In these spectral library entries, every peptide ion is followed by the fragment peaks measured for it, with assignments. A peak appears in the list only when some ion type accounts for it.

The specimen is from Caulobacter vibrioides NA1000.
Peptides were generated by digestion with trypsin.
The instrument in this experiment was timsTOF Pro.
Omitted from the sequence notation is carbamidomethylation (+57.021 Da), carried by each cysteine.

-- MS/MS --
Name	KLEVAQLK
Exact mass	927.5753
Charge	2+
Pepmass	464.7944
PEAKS
800.484=41 "y7"
782.468=8 "b7"
687.398=100 "y6"
669.393=48 "b6"
558.358=7 "y5"
541.341=8 "b5"
524.312=22 "b5-NH3"
470.290=11 "b4"
459.298=9 "y4"
442.257=7 "y4-NH3"
413.238=8 "int. LEVA"
388.250=9 "y3"
371.224=6 "b3"
354.201=8 "b3-NH3"
342.202=10 "int. LEV"
Reliability: 99%

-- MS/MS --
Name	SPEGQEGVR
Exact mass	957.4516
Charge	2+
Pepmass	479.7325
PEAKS
871.430=100 "y8"
784.361=7 "b8"
774.376=92 "y7"
757.348=9 "y7-NH3"
756.355=7 "y7-H2O"
645.333=84 "y6"
628.254=3 "b6"
598.248=5 "int. PEGQEG"
588.307=14 "y5"
499.223=7 "b5"
470.733=4 "p-H2O++"
460.251=29 "y4"
331.207=13 "y3"
296.121=7 "b3-H2O"
274.189=3 "y2"
Reliability: 99%

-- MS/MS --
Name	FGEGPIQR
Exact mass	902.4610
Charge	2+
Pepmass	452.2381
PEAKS
756.401=100 "y7"
738.383=12 "y7-H2O"
711.350=3 "b7-H2O"
699.378=18 "y6"
583.289=6 "b6-H2O"
570.336=63 "y5"
553.304=4 "y5-NH3"
513.315=29 "y4"
416.263=6 "y3"
399.234=7 "y3-NH3"
303.176=5 "y2"
257.160=4 "y4++"
Reliability: 99%

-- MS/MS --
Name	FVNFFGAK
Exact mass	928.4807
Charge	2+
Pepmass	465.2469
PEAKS
782.420=30 "y7"
765.389=3 "y7-NH3"
683.349=100 "y6"
666.319=15 "y6-NH3"
569.307=24 "y5"
422.238=27 "y4"
409.186=8 "int. NFF"
361.189=4 "b3"
285.154=2 "y5++"
276.135=1 "int. FGA"
275.170=12 "y3"
247.148=1 "b2"
219.147=6 "a2"
Reliability: 99%